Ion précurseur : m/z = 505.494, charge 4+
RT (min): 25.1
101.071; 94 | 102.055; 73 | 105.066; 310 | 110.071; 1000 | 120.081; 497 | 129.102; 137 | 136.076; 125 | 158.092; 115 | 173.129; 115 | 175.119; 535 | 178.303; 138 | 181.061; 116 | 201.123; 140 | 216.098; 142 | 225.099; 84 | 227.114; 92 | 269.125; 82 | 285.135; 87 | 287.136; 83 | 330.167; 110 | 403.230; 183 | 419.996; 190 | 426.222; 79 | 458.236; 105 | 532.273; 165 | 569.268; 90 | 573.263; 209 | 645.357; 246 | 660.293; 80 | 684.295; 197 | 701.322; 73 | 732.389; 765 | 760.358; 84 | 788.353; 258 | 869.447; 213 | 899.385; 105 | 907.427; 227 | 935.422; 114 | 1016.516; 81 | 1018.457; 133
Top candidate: SQSRVDDSQFHSLEVER
Estimated confidence: 0.99
Theoretical neutral mass: 2017.9453 Da; Explained intensity: 68%; Bonds covered: 9 of 16; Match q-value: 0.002; Protein match: Basement membrane-specific heparan sulfate proteoglycan core protein (O3P69_003490, A0AAW0UMJ9); Residues: 2623-2639; Organism: Scylla paramamosain
Explained peaks:
101.071; 94 Imm-Q | 102.055; 73 Imm-E | 105.066; 310 unknown | 110.071; 1000 Imm-H | 120.081; 497 Imm-F | 129.102; 137 unknown | 136.076; 125 unknown | 158.092; 115 y(1)-NH3 | 173.129; 115 SL-CO internal | 175.119; 535 y(1) | 178.303; 138 unknown | 181.061; 116 unknown | 201.123; 140 SL internal | 216.098; 142 b(2) | 225.099; 84 HS internal | 227.114; 92 unknown | 269.125; 82 unknown | 285.135; 87 FH internal | 287.136; 83 y(2)-NH3 | 330.167; 110 SLE internal | 403.230; 183 y(3) | 419.996; 190 unknown | 426.222; 79 y(7)-H2O²⁺ | 458.236; 105 SRVD internal | 532.273; 165 y(4) | 569.268; 90 unknown | 573.263; 209 unknown | 645.357; 246 y(5) | 660.293; 80 unknown | 684.295; 197 unknown | 701.322; 73 unknown | 732.389; 765 y(6) | 760.358; 84 a(7) | 788.353; 258 b(7) | 869.447; 213 y(7) | 899.385; 105 unknown | 907.427; 227 unknown | 935.422; 114 unknown | 1016.516; 81 y(8) | 1018.457; 133 unknown

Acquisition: The biological material was derived from Scylla paramamosain. Digest: trypsin. How were the spectra acquired? On Orbitrap Fusion Lumos, using HCD.